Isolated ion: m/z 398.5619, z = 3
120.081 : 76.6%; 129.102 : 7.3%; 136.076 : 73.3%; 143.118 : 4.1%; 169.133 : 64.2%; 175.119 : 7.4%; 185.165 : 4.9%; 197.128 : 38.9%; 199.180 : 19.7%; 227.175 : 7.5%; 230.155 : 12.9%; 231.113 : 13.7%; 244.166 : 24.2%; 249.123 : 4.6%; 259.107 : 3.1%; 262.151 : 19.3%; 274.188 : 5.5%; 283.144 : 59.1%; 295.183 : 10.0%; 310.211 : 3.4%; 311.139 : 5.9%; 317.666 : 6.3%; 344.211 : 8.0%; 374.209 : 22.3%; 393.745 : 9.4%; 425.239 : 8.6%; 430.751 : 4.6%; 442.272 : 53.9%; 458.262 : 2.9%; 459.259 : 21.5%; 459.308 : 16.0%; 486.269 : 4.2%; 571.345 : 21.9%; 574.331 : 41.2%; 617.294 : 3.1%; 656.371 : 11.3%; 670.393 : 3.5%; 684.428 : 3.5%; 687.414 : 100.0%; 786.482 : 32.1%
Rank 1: FYPVIDGKVR
ID confidence: very strong
Alternative assignments: none
Elemental formula: C57H88N14O14 | Calculated monoisotopic mass: 1192.6604 Da | Bond coverage: 7 of 9 | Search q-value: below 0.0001 | Species: Akkermansia muciniphila | Precursor neutral mass: 1192.664 Da | Order not fixed by the main ion series: F1-Y2, G7-K8
Interpreted peaks:
175.119 → y1
274.188 → y2
459.308 → y4
230.155 → y4^2+
574.331 → y5
687.414 → y6
344.211 → y6^2+
786.482 → y7
393.745 → y7^2+
442.272 → y8^2+
295.183 → y8^3+
311.139 → b2
670.393 → y6-17
283.144 → a2
169.133 → internal PV-28
197.128 → internal PV
310.211 → internal PVI
425.239 → internal PVID
120.081 → immonium F
136.076 → immonium Y

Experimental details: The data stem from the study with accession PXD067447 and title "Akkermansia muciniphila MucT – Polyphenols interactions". The sample analysed here came from Akkermansia muciniphila ATCC BAA-835. Sample conditions: strain: MucT (ATCC BAA-835); material: cells; medium: basal medium; treatment: vehicle control; time: 12 h. Protease for the digest: trypsin. The instrument was Orbitrap Exploris 480, and the fragmentation method was HCD.